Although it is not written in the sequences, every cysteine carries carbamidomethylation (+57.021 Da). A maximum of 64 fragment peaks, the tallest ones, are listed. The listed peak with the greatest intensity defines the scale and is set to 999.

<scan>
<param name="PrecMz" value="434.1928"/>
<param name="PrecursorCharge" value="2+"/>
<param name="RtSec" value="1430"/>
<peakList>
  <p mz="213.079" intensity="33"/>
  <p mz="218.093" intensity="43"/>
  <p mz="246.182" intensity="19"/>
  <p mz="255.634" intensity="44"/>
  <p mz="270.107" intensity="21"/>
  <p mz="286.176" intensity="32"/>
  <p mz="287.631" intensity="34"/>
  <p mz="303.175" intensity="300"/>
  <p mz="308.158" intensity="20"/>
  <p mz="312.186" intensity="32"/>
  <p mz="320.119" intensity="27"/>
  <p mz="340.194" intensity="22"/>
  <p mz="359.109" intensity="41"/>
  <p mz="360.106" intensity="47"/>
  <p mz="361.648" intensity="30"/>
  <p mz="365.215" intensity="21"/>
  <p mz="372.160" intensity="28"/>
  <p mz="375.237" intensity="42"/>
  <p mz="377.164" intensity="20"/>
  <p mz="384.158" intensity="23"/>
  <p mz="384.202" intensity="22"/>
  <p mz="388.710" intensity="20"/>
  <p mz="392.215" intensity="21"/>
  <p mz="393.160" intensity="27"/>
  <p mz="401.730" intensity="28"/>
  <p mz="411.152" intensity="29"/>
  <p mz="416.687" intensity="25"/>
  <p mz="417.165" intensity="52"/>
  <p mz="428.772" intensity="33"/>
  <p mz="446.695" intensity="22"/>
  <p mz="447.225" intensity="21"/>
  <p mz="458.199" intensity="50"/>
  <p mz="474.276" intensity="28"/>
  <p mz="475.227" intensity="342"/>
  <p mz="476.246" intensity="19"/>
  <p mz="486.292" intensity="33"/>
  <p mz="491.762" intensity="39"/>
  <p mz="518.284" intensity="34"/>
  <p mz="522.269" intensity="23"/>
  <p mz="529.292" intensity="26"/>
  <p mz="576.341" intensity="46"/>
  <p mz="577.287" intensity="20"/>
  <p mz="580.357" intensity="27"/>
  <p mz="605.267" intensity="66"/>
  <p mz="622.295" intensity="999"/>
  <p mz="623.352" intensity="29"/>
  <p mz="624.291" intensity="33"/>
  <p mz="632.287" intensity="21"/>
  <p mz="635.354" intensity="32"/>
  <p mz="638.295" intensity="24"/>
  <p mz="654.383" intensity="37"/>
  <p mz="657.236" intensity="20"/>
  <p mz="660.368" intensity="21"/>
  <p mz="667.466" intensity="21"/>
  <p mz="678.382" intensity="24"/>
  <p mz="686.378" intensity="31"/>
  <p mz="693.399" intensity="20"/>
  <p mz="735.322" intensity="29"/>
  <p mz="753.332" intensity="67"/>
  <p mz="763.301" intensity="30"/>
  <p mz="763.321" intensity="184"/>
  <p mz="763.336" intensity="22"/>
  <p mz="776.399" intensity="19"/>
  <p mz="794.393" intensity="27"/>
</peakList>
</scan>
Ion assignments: {"303.175": "y2", "475.227": "y4", "622.295": "y5", "753.332": "y6", "377.164": "y6++", "393.160": "b3", "458.199": "y4-NH3", "605.267": "y5-NH3", "735.322": "y6-H2O", "218.093": "a2"}
Match: NMFGDQR
Certainty: probable
PTMs: none | Calculated monoisotopic mass: 866.3705 Da | Error: +0.6 ppm | Backbone bonds with an ion: 4 of 6 | Protein: Tungsten-containing aldehyde ferredoxin oxidoreductase (NEF87_000184, A0ABY6HK49) | Observed mass: 866.371 Da

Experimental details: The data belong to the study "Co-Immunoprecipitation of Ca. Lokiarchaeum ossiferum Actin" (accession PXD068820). In terms of species, the sample is from Candidatus Lokiarchaeum ossiferum. Conditions of this sample: material: formaldehyde-crosslinked cell lysate; treatment: anti-Lokiactin antibody pull-down; extract: immunoprecipitation, on-bead digest. Proteolytic enzyme: trypsin. What were the spectra measured on? timsTOF HT.